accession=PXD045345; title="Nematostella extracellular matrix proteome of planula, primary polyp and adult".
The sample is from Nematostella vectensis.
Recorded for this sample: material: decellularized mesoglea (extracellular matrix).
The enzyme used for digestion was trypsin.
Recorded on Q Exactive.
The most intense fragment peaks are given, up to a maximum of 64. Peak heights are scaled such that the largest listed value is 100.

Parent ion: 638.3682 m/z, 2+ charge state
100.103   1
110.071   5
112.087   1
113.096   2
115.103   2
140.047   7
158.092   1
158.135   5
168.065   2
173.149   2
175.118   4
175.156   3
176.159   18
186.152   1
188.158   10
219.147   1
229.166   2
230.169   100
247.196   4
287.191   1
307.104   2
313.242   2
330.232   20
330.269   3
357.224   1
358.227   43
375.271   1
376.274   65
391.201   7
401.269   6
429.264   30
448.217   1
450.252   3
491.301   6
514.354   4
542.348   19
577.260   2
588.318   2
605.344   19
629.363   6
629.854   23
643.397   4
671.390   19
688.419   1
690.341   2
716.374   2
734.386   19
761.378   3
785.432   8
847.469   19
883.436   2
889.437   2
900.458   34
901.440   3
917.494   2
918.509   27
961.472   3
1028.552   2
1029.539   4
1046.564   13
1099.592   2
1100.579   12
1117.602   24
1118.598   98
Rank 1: (+229.16)-QALENDK(+229.16)
How sure: 99%
Theoretical neutral mass: 1274.7236 Da
Precursor error: -1.4 ppm
Matched intensity: 64%
Taxon: Nematostella vectensis
Order not fixed by the main ion series: none
Peak assignments: [(230.169, "whole tag"), (330.232, "a1"), (358.227, "b1"), (376.274, "y1"), (401.269, "a2"), (429.264, "b2"), (491.301, "y2"), (514.354, "a3"), (542.348, "b3"), (588.318, "y3-NH3"), (605.344, "y3"), (629.363, "prec-H2O²⁺"), (629.854, "prec-NH3²⁺"), (643.397, "a4"), (671.390, "b4"), (716.374, "y4-H2O"), (734.386, "y4"), (785.432, "b5"), (847.469, "y5"), (883.436, "b6-NH3"), (900.458, "b6"), (918.509, "y6")]